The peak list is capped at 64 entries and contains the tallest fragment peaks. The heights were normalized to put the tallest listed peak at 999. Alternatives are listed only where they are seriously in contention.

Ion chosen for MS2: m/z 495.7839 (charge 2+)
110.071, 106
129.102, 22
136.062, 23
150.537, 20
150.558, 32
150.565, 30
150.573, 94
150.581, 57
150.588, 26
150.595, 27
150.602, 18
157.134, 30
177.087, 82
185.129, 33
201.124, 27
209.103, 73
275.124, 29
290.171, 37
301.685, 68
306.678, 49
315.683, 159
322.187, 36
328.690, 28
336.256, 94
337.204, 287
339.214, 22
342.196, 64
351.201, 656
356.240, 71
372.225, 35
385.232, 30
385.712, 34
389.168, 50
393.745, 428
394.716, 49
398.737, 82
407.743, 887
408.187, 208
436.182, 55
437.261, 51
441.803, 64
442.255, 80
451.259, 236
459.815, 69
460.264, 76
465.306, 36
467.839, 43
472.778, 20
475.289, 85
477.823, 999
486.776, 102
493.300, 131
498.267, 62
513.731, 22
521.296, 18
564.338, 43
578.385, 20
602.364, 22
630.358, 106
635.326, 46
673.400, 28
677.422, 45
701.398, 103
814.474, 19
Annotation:
407.743,b7++
351.201,b6++
451.259,b8++
315.683,b5++
493.300,b4+
630.358,b5+
110.071,imm H
701.398,b6+
486.776,precursor-H2O++
475.289,b4-H2O+
177.087,y2+
398.737,b7-H2O++
442.255,b8-H2O++
209.103,internal HA
356.240,b3+
342.196,b6-H2O++
498.267,y5+
306.678,b5-H2O++
635.326,y6+
290.171,y3+
465.306,a4+
322.187,internal HAI
185.129,internal AI
157.134,internal AI-CO
275.124,internal HH
673.400,a6+
201.124,internal IS
339.214,b3-NH3+
602.364,a5+
814.474,b7+
Rank 1: RAKHHAISA
Estimated probability: 0.99
Chemical formula: C42H71N17O11
Calculated monoisotopic mass: 989.5519 Da
Matched intensity: 52%
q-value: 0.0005
Precursor neutral mass: 989.553 Da
Order not shown by the fragments: R1-K3

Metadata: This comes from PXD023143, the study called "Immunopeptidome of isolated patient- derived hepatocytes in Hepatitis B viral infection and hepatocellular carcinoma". Sample: Homo sapiens. Recorded for this sample: extract: HLA-I bound peptides (immunoprecipitation). No protease was used to prepare these peptides. Instrument: Orbitrap Fusion Lumos, HCD.